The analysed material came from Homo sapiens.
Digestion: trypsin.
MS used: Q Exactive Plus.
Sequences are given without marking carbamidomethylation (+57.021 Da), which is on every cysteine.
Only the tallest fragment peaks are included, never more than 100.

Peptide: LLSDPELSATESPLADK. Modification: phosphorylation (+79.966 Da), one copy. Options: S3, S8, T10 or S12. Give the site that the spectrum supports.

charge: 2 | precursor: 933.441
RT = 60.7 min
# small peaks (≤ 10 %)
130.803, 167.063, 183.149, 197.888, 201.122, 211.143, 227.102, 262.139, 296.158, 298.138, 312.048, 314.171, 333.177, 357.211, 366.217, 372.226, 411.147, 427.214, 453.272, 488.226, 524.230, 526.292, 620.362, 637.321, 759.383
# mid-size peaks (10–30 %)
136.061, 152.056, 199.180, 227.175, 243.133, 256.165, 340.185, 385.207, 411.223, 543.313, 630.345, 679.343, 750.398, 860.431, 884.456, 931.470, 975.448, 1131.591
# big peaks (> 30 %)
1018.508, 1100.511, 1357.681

Site assignment: S3 (LLS(+79.97)DPELSATESPLADK). Putting the modification on S3 matches y10 at 1018.508, y11 at 1131.591 and y13 at 1357.681; putting it on S8 does not. y9 at 931.470, y10 at 1018.508 and y13 at 1357.681 can be explained by S3 but not by T10. Ion(s) y9 at 931.470, y10 at 1018.508 and y13 at 1357.681: match for S3, no match for S12.

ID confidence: 99%
Annotated peaks:
m/z 262.14: y2
m/z 333.18: y3
m/z 543.31: y5
m/z 630.35: y6
m/z 759.38: y7
m/z 860.43: y8
m/z 931.47: y9
m/z 1018.51: y10
m/z 1131.59: y11
m/z 1357.68: y13
m/z 679.34: y13²⁺
m/z 227.18: b2
m/z 526.29: y5-NH3
m/z 411.22: b4-H3PO4
m/z 637.32: b6-H3PO4
m/z 750.40: b7-H3PO4
m/z 199.18: a2
m/z 884.46: prec-H3PO4²⁺
m/z 183.15: internal PL-CO
m/z 201.12: internal LS
m/z 211.14: internal PL
m/z 227.10: internal PE
m/z 243.13: internal EL
m/z 340.19: internal PEL
m/z 427.21: internal PELS